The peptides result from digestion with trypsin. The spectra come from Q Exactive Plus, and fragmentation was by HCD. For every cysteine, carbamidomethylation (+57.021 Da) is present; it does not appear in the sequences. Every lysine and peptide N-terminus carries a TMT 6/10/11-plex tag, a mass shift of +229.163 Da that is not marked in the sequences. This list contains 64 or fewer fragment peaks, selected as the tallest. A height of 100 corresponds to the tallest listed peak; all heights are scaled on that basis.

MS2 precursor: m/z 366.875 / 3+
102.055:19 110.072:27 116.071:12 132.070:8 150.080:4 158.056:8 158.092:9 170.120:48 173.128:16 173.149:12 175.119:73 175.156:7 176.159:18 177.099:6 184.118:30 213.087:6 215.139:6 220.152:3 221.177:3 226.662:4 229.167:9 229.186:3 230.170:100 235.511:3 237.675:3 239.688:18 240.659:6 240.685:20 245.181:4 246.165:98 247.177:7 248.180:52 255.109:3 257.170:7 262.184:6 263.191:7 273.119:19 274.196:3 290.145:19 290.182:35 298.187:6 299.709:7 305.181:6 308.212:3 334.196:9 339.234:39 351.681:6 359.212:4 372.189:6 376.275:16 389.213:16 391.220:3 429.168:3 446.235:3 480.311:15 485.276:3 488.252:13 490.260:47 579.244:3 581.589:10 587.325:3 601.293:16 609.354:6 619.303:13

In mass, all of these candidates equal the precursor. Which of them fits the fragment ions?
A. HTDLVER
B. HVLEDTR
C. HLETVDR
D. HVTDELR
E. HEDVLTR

C, that is, HLETVDR. Matched fragment ions of the b and y series: 2 for A, 2 for B, 10 for C, 2 for D and 2 for E.

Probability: 0.99
Identified fragments:
  102.055 immonium E
  110.072 immonium H
  158.092 y1-NH3
  175.119 y1
  184.118 b1++
  230.170 cleaved tag
  240.659 b2++
  273.119 y2-NH3
  290.145 y2
  305.181 b3++
  339.234 a1
  372.189 y3-NH3
  389.213 y3
  480.311 b2
  490.260 y4
  601.293 y5-H2O
  609.354 b3
  619.303 y5